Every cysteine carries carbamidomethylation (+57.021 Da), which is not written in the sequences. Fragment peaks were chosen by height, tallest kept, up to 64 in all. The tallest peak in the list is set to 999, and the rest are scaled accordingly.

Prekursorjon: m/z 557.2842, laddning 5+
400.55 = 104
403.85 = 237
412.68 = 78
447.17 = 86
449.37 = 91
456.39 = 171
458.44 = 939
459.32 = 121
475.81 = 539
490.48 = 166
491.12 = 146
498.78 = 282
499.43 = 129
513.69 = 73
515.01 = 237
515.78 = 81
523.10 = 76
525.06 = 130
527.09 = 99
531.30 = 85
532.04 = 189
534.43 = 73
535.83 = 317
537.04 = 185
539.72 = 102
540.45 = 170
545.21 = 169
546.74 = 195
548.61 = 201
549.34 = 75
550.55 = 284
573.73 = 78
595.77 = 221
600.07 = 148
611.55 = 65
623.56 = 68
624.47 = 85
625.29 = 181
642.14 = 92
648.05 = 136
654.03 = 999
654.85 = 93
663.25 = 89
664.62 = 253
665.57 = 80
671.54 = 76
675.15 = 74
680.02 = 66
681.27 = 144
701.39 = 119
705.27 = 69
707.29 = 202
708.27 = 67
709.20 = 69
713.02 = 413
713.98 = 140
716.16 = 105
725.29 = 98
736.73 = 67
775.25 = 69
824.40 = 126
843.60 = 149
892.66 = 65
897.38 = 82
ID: YSDNGTSVSSVNFPEVALPSHPGKHR [firm, 99%]
Modifications: none
Chemical formula: C121H184N36O40
Bonds covered: 5 of 25
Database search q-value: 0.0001
Measured neutral mass: 2781.385 Da
Annotated peaks:
400.55 = 104 ?
403.85 = 237 ?
412.68 = 78 ?
447.17 = 86 ?
449.37 = 91 ?
456.39 = 171 ?
458.44 = 939 y8++
459.32 = 121 ?
475.81 = 539 y13+++
490.48 = 166 ?
491.12 = 146 ?
498.78 = 282 ?
499.43 = 129 ?
513.69 = 73 ?
515.01 = 237 ?
515.78 = 81 ?
523.10 = 76 ?
525.06 = 130 ?
527.09 = 99 ?
531.30 = 85 ?
532.04 = 189 ?
534.43 = 73 ?
535.83 = 317 ?
537.04 = 185 ?
539.72 = 102 ?
540.45 = 170 ?
545.21 = 169 ?
546.74 = 195 ?
548.61 = 201 ?
549.34 = 75 ?
550.55 = 284 ?
573.73 = 78 ?
595.77 = 221 ?
600.07 = 148 ?
611.55 = 65 ?
623.56 = 68 ?
624.47 = 85 ?
625.29 = 181 ?
642.14 = 92 ?
648.05 = 136 ?
654.03 = 999 y18+++
654.85 = 93 ?
663.25 = 89 ?
664.62 = 253 ?
665.57 = 80 ?
671.54 = 76 ?
675.15 = 74 ?
680.02 = 66 b13++
681.27 = 144 ?
701.39 = 119 ?
705.27 = 69 ?
707.29 = 202 b7-H2O
708.27 = 67 ?
709.20 = 69 ?
713.02 = 413 y13++
713.98 = 140 ?
716.16 = 105 ?
725.29 = 98 b7
736.73 = 67 ?
775.25 = 69 ?
824.40 = 126 b8
843.60 = 149 y15++
892.66 = 65 ?
897.38 = 82 ?

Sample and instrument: Sample conditions: organism: Azotobacter chroococcum; strain: NCIMB 8003; material: cells. Digested with trypsin. The mass spectrometer used was Orbitrap Fusion, with CID as the fragmentation method. Fragment tolerance: 0.5 m/z.